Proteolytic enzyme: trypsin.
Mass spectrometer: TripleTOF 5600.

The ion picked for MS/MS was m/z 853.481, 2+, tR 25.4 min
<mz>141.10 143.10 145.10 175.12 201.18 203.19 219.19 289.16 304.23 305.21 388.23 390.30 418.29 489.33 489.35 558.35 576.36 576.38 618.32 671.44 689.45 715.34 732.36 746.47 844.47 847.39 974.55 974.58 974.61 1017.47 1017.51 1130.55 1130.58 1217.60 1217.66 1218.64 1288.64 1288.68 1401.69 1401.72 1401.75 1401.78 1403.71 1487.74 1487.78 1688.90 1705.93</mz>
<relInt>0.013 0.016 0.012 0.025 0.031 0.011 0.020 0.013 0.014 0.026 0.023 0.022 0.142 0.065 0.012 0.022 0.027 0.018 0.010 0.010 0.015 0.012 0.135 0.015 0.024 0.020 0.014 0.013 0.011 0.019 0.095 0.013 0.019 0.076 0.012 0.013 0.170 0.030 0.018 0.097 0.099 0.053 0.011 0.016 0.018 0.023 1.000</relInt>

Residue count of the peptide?
It has 13 residues.

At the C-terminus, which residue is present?
Arginine, i.e. R.

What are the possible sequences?
(itraq8)-LASIGLDNTEVNR, 0.99

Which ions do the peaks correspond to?
ion	m/z
y1	175.12
y2	289.16
y3	388.23
y5	618.32
y6	732.36
y7	847.39
y9	1017.51
y10	1130.58
y11	1217.60
y12	1288.64
b1	418.29
b2	489.33
b3	576.36
b4	689.45
b5	746.47
b7	974.58
y6-NH3	715.34
b3-H2O	558.35
b4-H2O	671.44
a1	390.30
prec-H2O²⁺	844.47
prec	1705.93
tag ion	305.21

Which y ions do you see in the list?
y1, y2, y3, y5, y6, y7, y9, y10, y11 and y12.

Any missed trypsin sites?
None.

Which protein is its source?
Fructose-bisphosphate aldolase (Ahy_B09g099913, A0A444XV97), residues 79 to 91.

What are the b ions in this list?
b1, b2, b3, b4, b5 and b7.